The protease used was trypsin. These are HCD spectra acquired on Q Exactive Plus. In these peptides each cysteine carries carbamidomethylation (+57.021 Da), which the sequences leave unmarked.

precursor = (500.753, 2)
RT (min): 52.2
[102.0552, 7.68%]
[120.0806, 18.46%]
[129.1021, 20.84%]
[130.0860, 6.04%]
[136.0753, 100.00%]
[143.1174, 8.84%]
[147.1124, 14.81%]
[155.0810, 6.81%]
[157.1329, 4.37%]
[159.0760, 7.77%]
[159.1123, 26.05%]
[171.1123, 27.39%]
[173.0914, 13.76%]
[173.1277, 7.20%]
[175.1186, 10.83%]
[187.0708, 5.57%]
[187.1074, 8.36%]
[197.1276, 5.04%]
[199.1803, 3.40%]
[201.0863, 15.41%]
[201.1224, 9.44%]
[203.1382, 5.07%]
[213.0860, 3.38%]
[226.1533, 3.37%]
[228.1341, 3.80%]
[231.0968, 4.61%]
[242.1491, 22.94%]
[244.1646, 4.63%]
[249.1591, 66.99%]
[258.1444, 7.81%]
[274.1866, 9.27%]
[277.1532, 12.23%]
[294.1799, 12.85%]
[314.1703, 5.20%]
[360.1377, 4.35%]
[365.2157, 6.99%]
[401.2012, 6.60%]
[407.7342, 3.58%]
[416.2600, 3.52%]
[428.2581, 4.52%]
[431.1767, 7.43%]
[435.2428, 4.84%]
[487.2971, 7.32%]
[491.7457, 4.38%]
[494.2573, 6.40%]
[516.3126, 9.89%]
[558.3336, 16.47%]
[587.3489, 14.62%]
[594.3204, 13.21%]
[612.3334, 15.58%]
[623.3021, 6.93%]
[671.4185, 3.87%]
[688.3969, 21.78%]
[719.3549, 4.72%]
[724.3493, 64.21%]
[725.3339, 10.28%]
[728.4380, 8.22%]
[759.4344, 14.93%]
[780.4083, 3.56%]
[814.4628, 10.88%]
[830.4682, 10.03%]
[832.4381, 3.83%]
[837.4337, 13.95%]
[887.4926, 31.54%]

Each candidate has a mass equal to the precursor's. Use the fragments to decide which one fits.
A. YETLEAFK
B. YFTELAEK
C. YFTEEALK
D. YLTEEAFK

YLTEEAFK (D). b and y ions matched to peaks: 5 for A, 2 for B, 2 for C and 8 for D.

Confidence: almost certain
Peak labels: imm. E = 102.06, imm. F = 120.08, y1-H2O = 129.10, y1-NH3 = 130.09, imm. Y = 136.08, y1 = 147.11, internal EA-CO = 173.09, internal EA = 201.09, internal TE-H2O = 213.09, internal TE = 231.10, a2 = 249.16, b2 = 277.15, y2 = 294.18, internal TEE = 360.14, y3 = 365.22, internal TEEA = 431.18, prec-H2O^2+ = 491.75, y4 = 494.26, y5 = 623.30, y6 = 724.35, y7 = 837.43
Probably co-isolated: IGAATALEVR (2+), giving b2 = 171.11, y1 = 175.12, b3 = 242.15, y2 = 274.19, y4 = 516.31, y5 = 587.35, y6 = 688.40, y7 = 759.43, y8 = 830.47, y9 = 887.49